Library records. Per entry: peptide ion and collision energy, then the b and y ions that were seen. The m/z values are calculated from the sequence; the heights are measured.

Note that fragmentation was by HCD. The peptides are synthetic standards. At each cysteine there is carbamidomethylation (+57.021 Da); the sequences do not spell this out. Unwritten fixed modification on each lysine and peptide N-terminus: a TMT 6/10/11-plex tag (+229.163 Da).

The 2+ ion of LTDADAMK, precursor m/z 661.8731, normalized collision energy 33
(343.254 48) = b1
(376.276 64) = y1
(444.302 14) = b2
(507.316 9) = y2
(559.329 94) = b3
(578.353 100) = y3
(630.366 10) = b4
(693.380 13) = y4
(745.393 85) = b5
(764.417 78) = y5
(816.430 31) = b6
(879.444 29) = y6
(947.471 17) = b7
(980.492 63) = y7

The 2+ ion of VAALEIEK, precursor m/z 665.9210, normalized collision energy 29
(329.239 66) = b1
(376.276 46) = y1
(400.276 46) = b2
(471.313 45) = b3
(505.318 35) = y2
(584.397 40) = b4
(618.402 51) = y3
(713.440 46) = b5
(747.445 42) = y4
(826.524 25) = b6
(860.529 33) = y5
(931.566 39) = y6
(955.566 36) = b7
(1002.603 100) = y7

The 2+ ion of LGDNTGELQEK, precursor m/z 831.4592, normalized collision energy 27
(343.254 32) = b1
(376.276 45) = y1
(400.276 7) = b2
(505.318 18) = y2
(515.303 100) = b3
(629.346 9) = b4
(633.377 13) = y3
(730.393 9) = b5
(746.461 18) = y4
(875.504 2) = y5
(916.457 15) = b7
(932.525 9) = y6
(1029.541 7) = b8
(1033.573 4) = y7
(1147.616 29) = y8
(1157.600 7) = b9
(1262.643 1) = y9
(1286.643 7) = b10
(1319.664 10) = y10

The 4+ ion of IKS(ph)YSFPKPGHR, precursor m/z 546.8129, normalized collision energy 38
(175.119 100) = y1
(233.630 1) = y4²⁺
(312.178 3) = y2
(343.254 12) = b1
(350.760 25) = b2²⁺
(369.199 2) = y3
(434.259 2) = b3²⁺
(460.785 29) = y6²⁺
(466.252 26) = y4
(534.319 15) = y7²⁺
(559.307 2) = b5²⁺
(573.667 8) = b8³⁺
(577.835 11) = y8²⁺
(625.025 4) = b10³⁺
(659.367 20) = y9²⁺
(670.711 7) = b11³⁺
(920.563 3) = y6

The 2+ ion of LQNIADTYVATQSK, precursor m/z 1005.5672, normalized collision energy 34
(343.254 95) = b1
(376.276 63) = y1
(463.308 76) = y2
(471.313 71) = b2
(585.356 100) = b3
(591.366 44) = y3
(692.414 65) = y4
(698.440 74) = b4
(763.451 76) = y5
(769.477 38) = b5
(834.444 1) = y13²⁺
(862.520 36) = y6
(884.504 99) = b6
(985.552 29) = b7
(1025.583 20) = y7
(1126.631 49) = y8
(1148.615 27) = b8
(1241.657 20) = y9
(1247.683 27) = b9
(1312.695 34) = y10
(1318.720 14) = b10
(1419.768 5) = b11
(1425.779 7) = y11
(1539.822 7) = y12
(1547.827 3) = b12
(1634.859 2) = b13
(1667.880 4) = y13

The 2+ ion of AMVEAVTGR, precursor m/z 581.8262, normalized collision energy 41
(175.119 37) = y1
(232.140 8) = y2
(301.207 33) = b1
(333.188 11) = y3
(432.257 42) = y4
(503.294 36) = y5
(531.316 33) = b3
(632.336 17) = y6
(660.359 93) = b4
(731.396 100) = b5
(830.464 19) = b6
(862.445 25) = y8
(931.512 4) = b7

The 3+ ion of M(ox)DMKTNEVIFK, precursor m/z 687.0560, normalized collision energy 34
(376.276 73) = y1
(490.769 7) = b4²⁺
(492.233 29) = b2
(523.344 100) = y2
(541.293 7) = b5²⁺
(636.428 79) = y3
(662.836 64) = b7²⁺
(712.370 36) = b8²⁺
(718.948 14) = y8²⁺
(735.497 45) = y4
(768.912 23) = b9²⁺
(784.468 91) = y9²⁺
(841.981 39) = y10²⁺
(864.539 14) = y5
(978.582 14) = y6
(1079.630 12) = y7

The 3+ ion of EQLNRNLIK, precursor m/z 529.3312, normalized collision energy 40
(359.213 27) = b1
(376.276 100) = y1
(435.753 20) = b5²⁺
(436.798 3) = y5²⁺
(487.271 57) = b2
(489.360 61) = y2
(492.775 19) = b6²⁺
(493.819 4) = y6²⁺
(549.317 15) = b7²⁺
(550.361 4) = y7²⁺
(600.355 32) = b3
(602.444 24) = y3
(605.859 17) = b8²⁺
(614.390 21) = y8²⁺
(870.500 4) = b5
(984.542 2) = b6
(1097.626 2) = b7

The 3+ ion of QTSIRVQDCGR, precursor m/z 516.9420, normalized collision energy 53
(175.119 56) = y1
(232.140 15) = y2
(358.229 50) = b1
(392.171 100) = y3
(408.250 9) = b5²⁺
(459.276 42) = b2
(507.198 14) = y4
(521.814 2) = b7²⁺
(546.308 45) = b3
(579.327 7) = b8²⁺
(635.257 12) = y5
(659.393 8) = b4
(734.325 17) = y6
(1003.510 4) = y8

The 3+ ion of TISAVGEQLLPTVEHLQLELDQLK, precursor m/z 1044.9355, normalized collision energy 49
(331.218 42) = b1
(376.276 28) = y1
(444.302 33) = b2
(489.360 11) = y2
(531.334 60) = b3
(602.371 100) = b4
(617.418 12) = y3
(701.440 64) = b5
(732.445 6) = y4
(758.461 49) = b6
(845.529 4) = y5
(887.504 51) = b7
(974.572 2) = y6
(1015.562 42) = b8
(1087.656 2) = y7
(1128.646 12) = b9
(1241.730 5) = b10

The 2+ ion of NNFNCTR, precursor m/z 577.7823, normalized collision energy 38
(175.119 100) = y1
(276.167 28) = y2
(344.213 40) = b1
(436.197 19) = y3
(458.256 89) = b2
(550.240 15) = y4
(605.324 76) = b3
(697.309 28) = y5
(719.367 90) = b4
(811.352 42) = y6
(879.398 33) = b5

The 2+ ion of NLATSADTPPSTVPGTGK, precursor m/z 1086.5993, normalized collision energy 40
(344.213 42) = b1
(376.276 19) = y1
(433.297 12) = y2
(457.297 32) = b2
(528.334 30) = b3
(591.366 5) = y4
(629.382 15) = b4
(688.419 100) = y5
(716.414 9) = b5
(888.535 2) = y7
(902.478 42) = b7
(1003.526 16) = b8
(1169.673 9) = y10
(1270.720 2) = y11